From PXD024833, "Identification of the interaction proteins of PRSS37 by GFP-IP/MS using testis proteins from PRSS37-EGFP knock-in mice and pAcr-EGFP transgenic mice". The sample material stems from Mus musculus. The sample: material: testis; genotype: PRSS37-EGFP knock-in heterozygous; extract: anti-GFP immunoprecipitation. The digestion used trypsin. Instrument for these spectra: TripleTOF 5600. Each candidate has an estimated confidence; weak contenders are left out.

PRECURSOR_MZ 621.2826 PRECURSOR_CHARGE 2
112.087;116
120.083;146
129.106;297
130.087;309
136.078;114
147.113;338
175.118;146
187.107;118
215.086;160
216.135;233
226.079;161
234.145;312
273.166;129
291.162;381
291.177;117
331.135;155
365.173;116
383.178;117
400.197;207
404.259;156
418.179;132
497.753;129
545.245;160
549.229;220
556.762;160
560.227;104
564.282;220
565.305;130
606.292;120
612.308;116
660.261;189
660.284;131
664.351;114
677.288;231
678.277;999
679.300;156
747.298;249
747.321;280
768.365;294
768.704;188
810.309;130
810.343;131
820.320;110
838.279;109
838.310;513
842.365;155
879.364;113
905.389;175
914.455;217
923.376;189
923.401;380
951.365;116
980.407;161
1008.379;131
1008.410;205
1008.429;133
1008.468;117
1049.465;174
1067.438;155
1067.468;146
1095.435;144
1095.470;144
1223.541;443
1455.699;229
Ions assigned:
y1 +K: 147.11
y2 +S: 234.15
y3 +G: 291.16
y5 +C(+57.02)L: 564.28
y6 +D: 679.30
y7 +Y: 842.37
y9++ +NR: 556.76
b3 +ENR: 400.20
b5 +YD: 678.28
b6 +C(+57.02): 838.31
b8 +LG: 1008.43
b9 +S: 1095.47
y1-NH3: 130.09
y2-H2O: 216.14
b2-H2O: 226.08
b4-H2O: 545.25
b5-H2O: 660.28
b5-NH3++: 331.14
b6-H2O: 820.32
int C(+57.02)LGS: 418.18
immonium R-NH3: 112.09
immonium Y: 136.08
Call: ENRYDC(+57.02)LGSK
Confidence: 0.99
Formula: C50H80N16O19S | Theoretical neutral mass: 1240.5506 Da | Precursor mass error: +0.0 ppm | Explained intensity: 42% | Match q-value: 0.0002 | Organism: Mus musculus